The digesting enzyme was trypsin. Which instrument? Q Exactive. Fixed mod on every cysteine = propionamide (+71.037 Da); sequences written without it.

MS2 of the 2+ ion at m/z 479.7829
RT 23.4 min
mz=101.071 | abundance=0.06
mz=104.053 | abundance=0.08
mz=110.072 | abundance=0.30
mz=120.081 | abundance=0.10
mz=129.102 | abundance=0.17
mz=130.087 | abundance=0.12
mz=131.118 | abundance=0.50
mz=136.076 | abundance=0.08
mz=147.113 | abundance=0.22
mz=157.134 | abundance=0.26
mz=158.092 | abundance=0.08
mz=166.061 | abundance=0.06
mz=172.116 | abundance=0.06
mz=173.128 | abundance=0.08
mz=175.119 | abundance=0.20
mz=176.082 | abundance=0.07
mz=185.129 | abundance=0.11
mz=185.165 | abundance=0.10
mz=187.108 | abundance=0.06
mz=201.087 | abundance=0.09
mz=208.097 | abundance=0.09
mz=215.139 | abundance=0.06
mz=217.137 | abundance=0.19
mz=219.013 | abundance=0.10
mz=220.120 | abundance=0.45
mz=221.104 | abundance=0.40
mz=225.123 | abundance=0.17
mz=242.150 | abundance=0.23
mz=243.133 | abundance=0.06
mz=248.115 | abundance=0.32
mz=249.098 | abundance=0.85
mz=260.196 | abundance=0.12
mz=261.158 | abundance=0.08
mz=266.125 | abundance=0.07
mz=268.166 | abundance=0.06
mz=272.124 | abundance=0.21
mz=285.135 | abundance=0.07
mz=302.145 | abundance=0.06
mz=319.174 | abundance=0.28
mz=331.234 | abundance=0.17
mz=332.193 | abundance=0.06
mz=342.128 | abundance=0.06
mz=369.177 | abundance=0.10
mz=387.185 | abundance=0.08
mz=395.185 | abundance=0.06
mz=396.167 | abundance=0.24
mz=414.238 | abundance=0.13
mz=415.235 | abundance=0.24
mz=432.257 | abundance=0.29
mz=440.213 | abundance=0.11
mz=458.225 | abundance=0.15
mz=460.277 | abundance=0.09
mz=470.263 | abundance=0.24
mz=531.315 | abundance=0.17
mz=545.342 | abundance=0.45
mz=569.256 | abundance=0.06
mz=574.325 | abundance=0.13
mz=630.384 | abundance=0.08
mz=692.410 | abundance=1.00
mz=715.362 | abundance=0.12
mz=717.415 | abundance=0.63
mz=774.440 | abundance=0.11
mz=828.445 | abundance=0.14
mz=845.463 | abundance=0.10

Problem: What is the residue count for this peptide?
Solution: 9 residues.

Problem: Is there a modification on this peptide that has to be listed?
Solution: No, none to report.

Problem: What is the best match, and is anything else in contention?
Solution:
1) LQSVAEAIK | almost certain, 99%

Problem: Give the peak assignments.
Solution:
  147.113 y1
  260.196 y2
  331.234 y3
  460.277 y4
  531.315 y5
  630.384 y6
  717.415 y7
  845.463 y8
  242.150 b2
  129.102 y1-H2O
  130.087 y1-NH3
  828.445 y8-NH3
  414.238 y8-H2O 2+
  225.123 b2-NH3
  272.124 internal AEA
  387.185 internal SVAE
  101.071 imm Q
Likely also present: QHFLLGSR [z=2] - y1 175.119, b2 266.125, y3 319.174, y4 432.257, y5 545.342, y6 692.410